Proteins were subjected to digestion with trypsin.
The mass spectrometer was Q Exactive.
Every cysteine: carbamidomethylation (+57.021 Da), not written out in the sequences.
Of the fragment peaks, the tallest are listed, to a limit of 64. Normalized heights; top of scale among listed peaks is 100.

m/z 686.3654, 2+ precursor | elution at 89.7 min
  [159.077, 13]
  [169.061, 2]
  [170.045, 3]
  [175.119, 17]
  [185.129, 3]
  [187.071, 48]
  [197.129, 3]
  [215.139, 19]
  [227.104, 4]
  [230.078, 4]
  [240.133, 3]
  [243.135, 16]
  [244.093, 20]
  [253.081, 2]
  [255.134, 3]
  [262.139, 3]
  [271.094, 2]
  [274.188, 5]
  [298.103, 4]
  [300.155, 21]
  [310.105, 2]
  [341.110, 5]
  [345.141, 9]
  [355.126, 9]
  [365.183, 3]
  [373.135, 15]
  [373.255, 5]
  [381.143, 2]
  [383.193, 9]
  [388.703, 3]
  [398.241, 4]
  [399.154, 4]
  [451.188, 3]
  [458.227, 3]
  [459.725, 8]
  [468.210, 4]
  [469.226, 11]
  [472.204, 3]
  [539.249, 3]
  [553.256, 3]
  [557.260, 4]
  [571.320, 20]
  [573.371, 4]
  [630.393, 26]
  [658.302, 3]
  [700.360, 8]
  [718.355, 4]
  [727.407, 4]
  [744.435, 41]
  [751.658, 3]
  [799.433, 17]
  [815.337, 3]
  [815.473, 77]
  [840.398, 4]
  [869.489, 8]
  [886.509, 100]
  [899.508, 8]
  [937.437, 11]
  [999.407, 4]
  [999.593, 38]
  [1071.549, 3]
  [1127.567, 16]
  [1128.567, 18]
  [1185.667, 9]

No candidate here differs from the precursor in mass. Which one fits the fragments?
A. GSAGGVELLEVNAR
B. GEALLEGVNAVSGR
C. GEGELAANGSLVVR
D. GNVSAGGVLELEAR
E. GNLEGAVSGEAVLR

C
Number of matched b and y ions: 1 for A, 3 for B, 14 for C, 2 for D and 1 for E.

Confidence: very strong, 99%
Peak assignments: {"175.119": "y1", "274.188": "y2", "373.255": "y3", "573.371": "y5", "630.393": "y6", "744.435": "y7", "815.473": "y8", "886.509": "y9", "999.593": "y10", "1185.667": "y12", "187.071": "b2", "244.093": "b3", "373.135": "b4", "557.260": "b6", "727.407": "y7-NH3", "869.489": "y9-NH3", "169.061": "b2-H2O", "355.126": "b4-H2O", "468.210": "b5-H2O", "539.249": "b6-H2O", "159.077": "a2", "345.141": "a4", "185.129": "internal LA", "215.139": "internal EL-CO", "243.135": "internal EL", "300.155": "internal GEL"}